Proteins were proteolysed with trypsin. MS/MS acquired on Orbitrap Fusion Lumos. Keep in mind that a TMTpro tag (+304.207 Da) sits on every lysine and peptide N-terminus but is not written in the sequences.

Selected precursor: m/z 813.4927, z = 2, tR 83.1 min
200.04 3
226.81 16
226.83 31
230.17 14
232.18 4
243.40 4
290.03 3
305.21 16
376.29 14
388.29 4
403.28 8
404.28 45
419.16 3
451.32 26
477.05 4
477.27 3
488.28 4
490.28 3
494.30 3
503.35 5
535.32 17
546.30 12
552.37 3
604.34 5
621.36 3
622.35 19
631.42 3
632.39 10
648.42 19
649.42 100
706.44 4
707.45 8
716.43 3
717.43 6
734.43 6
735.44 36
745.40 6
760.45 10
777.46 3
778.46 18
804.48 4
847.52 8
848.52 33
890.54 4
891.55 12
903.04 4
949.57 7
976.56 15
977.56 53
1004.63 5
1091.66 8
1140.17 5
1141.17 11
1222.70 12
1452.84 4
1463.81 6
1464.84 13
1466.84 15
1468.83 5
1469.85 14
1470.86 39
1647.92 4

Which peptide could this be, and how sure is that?
VMSLLEPTK (secure)

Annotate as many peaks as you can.
- 305.21: intact tag
- 376.29: a1
- 404.28: b1
- 451.32: y1
- 494.30: y6-NH3++
- 535.32: b2
- 552.37: y2
- 604.34: b3-H2O
- 622.35: b3
- 632.39: y3-NH3
- 649.42: y3
- 707.45: a4
- 717.43: b4-H2O
- 735.44: b4
- 760.45: y4-H2O
- 778.46: y4
- 804.48: p-H2O++
- 848.52: b5
- 891.55: y5
- 949.57: a6
- 977.56: b6
- 1004.63: y6
- 1091.66: y7
- 1222.70: y8

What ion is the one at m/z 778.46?
m/z 778.46 is assigned as y4, that is, the last 4 residues (EPTK), charge 1+.

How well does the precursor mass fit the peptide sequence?
Calculated m/z: 813.4932; error: -0.7 ppm.

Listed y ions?
y1, y2, y3, y4, y5, y6, y7 and y8.